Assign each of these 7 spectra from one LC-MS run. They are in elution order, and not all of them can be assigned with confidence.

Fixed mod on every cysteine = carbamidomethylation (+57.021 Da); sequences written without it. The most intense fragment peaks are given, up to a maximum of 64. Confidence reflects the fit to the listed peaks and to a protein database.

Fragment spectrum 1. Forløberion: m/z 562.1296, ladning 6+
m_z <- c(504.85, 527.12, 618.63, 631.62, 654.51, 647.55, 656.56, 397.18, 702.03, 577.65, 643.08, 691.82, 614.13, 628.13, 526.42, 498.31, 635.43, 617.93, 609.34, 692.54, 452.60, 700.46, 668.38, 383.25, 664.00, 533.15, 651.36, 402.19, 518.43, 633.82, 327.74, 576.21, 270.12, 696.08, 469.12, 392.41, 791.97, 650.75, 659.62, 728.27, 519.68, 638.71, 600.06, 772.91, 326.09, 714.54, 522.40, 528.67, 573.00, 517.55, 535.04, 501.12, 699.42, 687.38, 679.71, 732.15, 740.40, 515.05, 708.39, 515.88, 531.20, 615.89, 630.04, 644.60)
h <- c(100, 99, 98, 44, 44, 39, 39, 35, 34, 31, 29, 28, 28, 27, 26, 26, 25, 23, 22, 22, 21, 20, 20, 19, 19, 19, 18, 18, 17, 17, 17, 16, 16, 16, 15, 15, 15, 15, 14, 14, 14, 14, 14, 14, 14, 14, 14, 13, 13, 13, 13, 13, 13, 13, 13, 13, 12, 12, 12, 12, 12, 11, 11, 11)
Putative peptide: TNNLKKTVYLIRHGQAQHNVGPDEDHNIR
Conf.: fairly high
Species: Schizosaccharomyces pombe
Measured neutral mass: 3366.734 Da
Order not fixed by the main ion series: T1-K6, T7-G14, Q15-E24, D25-H26, N27-R29
Interpreted peaks:
402.19 → y3
577.65 → y15^3+
654.51 → y5
699.42 → b6
702.03 → b18^3+ or y12^2+

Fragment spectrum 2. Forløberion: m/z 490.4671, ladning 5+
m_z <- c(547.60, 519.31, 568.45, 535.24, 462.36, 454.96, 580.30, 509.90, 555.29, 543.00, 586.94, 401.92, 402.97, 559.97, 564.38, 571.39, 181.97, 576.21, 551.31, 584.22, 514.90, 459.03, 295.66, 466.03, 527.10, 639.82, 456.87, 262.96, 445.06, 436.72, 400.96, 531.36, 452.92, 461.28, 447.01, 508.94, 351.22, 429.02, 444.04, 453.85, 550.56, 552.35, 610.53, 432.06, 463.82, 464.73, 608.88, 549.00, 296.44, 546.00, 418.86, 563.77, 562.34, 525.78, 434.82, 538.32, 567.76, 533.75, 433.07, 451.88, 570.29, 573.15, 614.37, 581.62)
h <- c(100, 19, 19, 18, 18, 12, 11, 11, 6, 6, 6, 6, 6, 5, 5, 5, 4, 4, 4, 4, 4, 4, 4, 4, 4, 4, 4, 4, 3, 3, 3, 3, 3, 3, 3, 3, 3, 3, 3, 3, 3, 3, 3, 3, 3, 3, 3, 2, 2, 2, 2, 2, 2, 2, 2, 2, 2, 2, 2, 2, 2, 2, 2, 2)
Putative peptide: DM[Oxidation]LRSQVARQTELGKEAKKIM
Conf.: fairly high
Alternative assignments: DMLRSQVARQTELGKEAKKIM[Oxidation] (very low)
Species: Schizosaccharomyces pombe
Measured neutral mass: 2447.299 Da
Order not fixed by the main ion series: D1-Q6, A8-A17, K18-M21
Interpreted peaks under the best match:
519.31 → y4
535.24 → y14^3+
568.45 → y15^3+

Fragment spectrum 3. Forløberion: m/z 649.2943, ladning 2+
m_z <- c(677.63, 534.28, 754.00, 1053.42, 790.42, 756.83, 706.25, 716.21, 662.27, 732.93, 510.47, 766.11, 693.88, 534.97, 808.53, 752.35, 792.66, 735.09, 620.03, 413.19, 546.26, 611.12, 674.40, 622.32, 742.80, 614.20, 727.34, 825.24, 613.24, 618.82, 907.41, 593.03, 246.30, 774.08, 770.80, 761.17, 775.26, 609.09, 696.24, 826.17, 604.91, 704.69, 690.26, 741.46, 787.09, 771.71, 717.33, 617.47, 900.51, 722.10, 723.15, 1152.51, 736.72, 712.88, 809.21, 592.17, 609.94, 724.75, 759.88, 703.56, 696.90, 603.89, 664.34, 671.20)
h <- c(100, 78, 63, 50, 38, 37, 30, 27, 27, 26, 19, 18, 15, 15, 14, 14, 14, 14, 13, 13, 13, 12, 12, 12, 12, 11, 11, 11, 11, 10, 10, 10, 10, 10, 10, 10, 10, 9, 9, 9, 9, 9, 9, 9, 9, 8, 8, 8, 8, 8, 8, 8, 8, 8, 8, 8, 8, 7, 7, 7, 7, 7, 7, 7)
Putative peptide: DDPAFQNPHGSL
Conf.: fairly high
Species: Schizosaccharomyces pombe
Measured neutral mass: 1296.574 Da
Order not fixed by the main ion series: P3-F5, H9-L12
Interpreted peaks:
413.19 → y4
510.47 → y5
534.28 → y10^2+
546.26 → b5
592.17 → y11^2+
674.40 → b6
752.35 → y7

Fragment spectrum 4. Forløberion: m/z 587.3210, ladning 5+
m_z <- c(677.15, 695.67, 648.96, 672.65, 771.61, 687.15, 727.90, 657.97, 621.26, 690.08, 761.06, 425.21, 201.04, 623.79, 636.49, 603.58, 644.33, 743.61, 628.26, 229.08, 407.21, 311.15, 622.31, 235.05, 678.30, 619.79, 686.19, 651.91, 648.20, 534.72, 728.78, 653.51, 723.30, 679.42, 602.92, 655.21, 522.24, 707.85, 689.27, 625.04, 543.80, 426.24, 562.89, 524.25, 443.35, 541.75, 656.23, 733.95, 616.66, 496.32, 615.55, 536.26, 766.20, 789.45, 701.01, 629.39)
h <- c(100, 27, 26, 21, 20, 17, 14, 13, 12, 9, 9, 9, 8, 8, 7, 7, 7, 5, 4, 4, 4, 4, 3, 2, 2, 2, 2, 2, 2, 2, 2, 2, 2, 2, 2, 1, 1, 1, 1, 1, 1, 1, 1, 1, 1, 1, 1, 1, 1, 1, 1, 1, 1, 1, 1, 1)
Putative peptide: DILTFNQSRYPRVHKETLLPVPHTA
Conf.: fairly high
Species: Schizosaccharomyces pombe
Measured neutral mass: 2931.569 Da
Order not fixed by the main ion series: D1-I2, L3-L19, P20-V21, P22-A25
Interpreted peaks:
201.04 → a2
229.08 → b2
407.21 → y4-H2O
425.21 → y4
426.24 → y4 13C
621.26 → y6
622.31 → y6 13C
686.19 → b6-H2O
771.61 → b19^3+

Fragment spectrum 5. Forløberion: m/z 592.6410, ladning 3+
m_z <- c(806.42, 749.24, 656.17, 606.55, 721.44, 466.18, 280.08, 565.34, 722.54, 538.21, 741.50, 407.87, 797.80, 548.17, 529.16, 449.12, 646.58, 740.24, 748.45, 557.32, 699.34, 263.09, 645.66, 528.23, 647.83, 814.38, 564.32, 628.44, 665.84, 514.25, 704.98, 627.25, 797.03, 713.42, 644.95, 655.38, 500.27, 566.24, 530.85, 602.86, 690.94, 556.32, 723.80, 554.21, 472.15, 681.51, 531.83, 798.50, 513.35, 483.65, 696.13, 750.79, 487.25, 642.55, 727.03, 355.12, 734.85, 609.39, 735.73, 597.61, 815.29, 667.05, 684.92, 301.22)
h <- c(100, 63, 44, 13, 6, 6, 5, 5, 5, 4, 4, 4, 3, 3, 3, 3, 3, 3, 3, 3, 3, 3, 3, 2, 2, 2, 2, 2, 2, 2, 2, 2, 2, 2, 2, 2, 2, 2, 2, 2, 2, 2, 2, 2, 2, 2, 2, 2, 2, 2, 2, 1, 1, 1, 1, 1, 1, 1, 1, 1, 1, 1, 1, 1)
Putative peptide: DAKPSSIDQLRVWNF
Conf.: high
Species: Schizosaccharomyces pombe
Measured neutral mass: 1774.901 Da
Order not fixed by the main ion series: D1-I7, Q9-L10, N14-F15
Interpreted peaks:
263.09 → y2-NH3
280.08 → y2
407.87 → b8^2+
449.12 → y3-NH3
466.18 → y3
528.23 → b10^2+
565.34 → y4
566.24 → y4 13C
606.55 → b11^2+
656.17 → b12^2+
699.34 → b7
721.44 → y5
749.24 → b13^2+
814.38 → b8
815.29 → b8 13C

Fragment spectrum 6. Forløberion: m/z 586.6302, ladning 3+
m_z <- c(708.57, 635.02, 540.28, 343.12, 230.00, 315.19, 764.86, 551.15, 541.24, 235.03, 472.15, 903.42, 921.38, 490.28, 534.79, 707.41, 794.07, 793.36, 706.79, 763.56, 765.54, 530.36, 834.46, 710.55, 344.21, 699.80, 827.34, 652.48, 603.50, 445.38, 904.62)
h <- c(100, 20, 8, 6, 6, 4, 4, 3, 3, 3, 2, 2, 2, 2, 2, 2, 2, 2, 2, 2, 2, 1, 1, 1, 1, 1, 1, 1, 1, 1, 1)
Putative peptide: DGGLFIPHSPNRFPGF
Conf.: fairly high
Measured neutral mass: 1756.869 Da
Order not fixed by the main ion series: D1-G3, I6-H8, S9-F16
Interpreted peaks:
230.00 → b3
315.19 → a4
343.12 → b4
472.15 → b5-H2O
490.28 → b5
635.02 → y11^2+
708.57 → y12^2+
764.86 → y13^2+
903.42 → y8-H2O
904.62 → y8-H2O 13C
921.38 → y8

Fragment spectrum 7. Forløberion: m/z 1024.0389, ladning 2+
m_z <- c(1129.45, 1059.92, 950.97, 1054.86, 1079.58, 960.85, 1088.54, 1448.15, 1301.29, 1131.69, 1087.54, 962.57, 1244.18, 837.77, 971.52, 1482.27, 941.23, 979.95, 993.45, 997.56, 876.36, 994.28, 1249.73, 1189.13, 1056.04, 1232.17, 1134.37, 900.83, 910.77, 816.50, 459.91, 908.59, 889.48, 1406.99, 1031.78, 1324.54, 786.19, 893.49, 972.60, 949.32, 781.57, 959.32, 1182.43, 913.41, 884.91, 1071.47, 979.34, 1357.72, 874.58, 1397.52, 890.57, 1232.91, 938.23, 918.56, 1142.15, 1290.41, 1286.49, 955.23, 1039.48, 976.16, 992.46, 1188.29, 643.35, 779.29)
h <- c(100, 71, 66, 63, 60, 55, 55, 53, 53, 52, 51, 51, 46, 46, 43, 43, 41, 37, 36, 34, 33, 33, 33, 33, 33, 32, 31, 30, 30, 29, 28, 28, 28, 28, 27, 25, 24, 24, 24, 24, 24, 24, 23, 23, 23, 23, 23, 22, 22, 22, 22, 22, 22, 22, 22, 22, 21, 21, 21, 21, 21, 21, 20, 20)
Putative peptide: DLGAAQFITAVNGVTTLNLE
Conf.: low
Measured neutral mass: 2046.063 Da
Interpreted peaks:
816.50 → b8
960.85 → y9
1059.92 → y10

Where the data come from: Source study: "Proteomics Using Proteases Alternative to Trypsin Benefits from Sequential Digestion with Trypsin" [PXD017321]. The sample comes from Schizosaccharomyces pombe OY26. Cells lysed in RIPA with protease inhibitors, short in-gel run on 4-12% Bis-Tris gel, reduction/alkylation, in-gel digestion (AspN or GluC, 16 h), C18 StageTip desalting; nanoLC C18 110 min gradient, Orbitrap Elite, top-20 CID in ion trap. Experimental condition: strain: oy26; material: whole cell lysate; extract: in-gel digest with AspN. The digesting enzyme was Asp-N. Run on LTQ Orbitrap Elite, fragmented with CID. Fragment m/z values are accurate only to about 0.5.